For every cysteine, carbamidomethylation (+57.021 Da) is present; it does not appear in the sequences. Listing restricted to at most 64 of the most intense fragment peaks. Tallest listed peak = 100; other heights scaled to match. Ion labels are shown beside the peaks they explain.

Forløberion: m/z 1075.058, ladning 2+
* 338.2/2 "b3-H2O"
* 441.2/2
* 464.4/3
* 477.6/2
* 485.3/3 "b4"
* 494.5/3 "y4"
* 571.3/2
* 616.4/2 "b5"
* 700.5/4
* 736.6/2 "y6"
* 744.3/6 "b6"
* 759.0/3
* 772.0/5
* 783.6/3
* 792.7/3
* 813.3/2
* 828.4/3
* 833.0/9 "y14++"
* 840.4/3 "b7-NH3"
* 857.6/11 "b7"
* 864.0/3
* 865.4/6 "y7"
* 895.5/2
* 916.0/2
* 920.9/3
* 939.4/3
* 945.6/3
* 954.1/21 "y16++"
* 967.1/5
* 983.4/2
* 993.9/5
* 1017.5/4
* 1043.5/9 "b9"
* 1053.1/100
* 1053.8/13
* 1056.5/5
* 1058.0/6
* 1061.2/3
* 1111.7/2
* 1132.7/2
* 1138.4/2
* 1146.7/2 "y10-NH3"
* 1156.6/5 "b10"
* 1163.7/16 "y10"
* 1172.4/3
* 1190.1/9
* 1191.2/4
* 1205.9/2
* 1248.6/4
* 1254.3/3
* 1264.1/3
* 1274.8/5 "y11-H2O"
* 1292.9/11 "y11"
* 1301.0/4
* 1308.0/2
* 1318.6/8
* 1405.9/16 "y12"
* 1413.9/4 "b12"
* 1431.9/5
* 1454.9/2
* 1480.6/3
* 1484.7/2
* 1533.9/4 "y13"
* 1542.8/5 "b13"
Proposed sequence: [Delta:H(2)C(2)]-TDLEMQIEGLKEELAYLK (confidence 85%)
PTMs: an acetaldehyde adduct on the N-terminus | Calculated monoisotopic mass: 2148.1024 Da | Share of listed intensity explained: 37% | Cleavages seen: 12 of 17 | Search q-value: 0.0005 | Organism: Homo sapiens | Measured neutral mass: 2148.101 Da | Residues whose order the peaks leave open: T1-D2, L3-E4, A15-K18

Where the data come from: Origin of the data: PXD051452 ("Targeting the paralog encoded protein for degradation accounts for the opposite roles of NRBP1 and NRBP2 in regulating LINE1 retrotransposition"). The sample is from Homo sapiens. Sample details: strain: MCF-7; material: cells; extract: immunoprecipitate, in-gel trypsin digest. Proteolytic enzyme: trypsin. Fragments were measured at unit resolution, so match them within 0.5 m/z.